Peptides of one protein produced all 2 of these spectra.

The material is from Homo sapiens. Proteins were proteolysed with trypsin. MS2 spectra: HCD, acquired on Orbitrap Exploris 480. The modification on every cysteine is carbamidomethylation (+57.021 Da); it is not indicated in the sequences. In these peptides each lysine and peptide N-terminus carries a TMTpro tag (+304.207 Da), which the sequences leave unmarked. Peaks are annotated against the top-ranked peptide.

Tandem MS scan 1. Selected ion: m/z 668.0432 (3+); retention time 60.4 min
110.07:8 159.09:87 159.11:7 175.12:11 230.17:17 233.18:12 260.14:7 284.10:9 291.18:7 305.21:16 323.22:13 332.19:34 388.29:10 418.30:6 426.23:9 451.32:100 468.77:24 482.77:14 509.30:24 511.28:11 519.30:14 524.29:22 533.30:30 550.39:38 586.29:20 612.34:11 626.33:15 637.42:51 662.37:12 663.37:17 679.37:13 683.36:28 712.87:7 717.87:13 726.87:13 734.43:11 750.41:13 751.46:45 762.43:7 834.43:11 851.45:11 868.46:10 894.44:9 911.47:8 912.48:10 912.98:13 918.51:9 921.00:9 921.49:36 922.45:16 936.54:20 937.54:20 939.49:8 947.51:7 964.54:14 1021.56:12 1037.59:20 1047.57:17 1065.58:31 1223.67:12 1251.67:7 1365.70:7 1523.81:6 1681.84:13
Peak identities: 159.09: immonium W, 305.21: cleaved tag, 332.19: b_3(2+), 426.23: b_5(2+), 451.32: y_1, 482.77: b_6(2+), 511.28: y_6-NH3(2+), 524.29: b_7-H2O(2+), 533.30: b_7(2+), 550.39: y_2, 626.33: b_8(2+), 637.42: y_3, 662.37: p-NH3(3+), 663.37: b_3, 683.36: b_9(2+), 717.87: b_10-H2O(2+), 726.87: b_10(2+), 734.43: y_4-NH3, 751.46: y_4, 834.43: b_5-NH3, 851.45: b_5, 936.54: a_6, 937.54: y_5, 947.51: b_6-NH3, 964.54: b_6, 1021.56: y_6-NH3, 1037.59: a_7, 1047.57: b_7-H2O, 1065.58: b_7, 1223.67: a_8, 1251.67: b_8, 1365.70: b_9
Proposed peptide: RSDTSLTWNSVK [99%]

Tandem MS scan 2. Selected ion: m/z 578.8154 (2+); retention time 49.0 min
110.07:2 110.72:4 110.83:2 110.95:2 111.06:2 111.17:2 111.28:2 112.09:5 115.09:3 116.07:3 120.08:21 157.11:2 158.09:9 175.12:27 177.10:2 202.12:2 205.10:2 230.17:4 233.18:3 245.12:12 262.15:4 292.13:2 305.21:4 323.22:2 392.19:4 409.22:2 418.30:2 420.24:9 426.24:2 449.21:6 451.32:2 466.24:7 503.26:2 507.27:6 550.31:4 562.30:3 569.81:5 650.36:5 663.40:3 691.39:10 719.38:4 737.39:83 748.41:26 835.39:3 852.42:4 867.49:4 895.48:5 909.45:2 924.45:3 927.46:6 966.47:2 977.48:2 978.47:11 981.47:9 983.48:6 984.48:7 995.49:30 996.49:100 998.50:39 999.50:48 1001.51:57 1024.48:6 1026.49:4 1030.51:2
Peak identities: 112.09: immonium R-NH3, 120.08: immonium F, 157.11: y_1-H2O, 158.09: y_1-NH3, 175.12: y_1, 245.12: y_2-NH3, 262.15: y_2, 292.13: int(GFS), 305.21: cleaved tag, 392.19: y_3-NH3, 409.22: y_3, 420.24: b_1, 449.21: y_4-NH3, 466.24: y_4, 507.27: b_2, 550.31: a_3, 562.30: y_5-NH3, 569.81: p-H2O(2+), 650.36: y_6, 663.40: a_4, 691.39: b_4, 719.38: y_7-H2O, 737.39: y_7, 748.41: b_5, 867.49: a_6, 895.48: b_6
Proposed peptide: DSAIGFSR [99%]

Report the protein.
Lactotransferrin (LTF, P02788).

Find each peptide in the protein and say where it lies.
DSAIGFSR (321-328), RSDTSLTWNSVK (462-473).

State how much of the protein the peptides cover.
Residues covered: 20; residues in the protein: 710; coverage: 3%.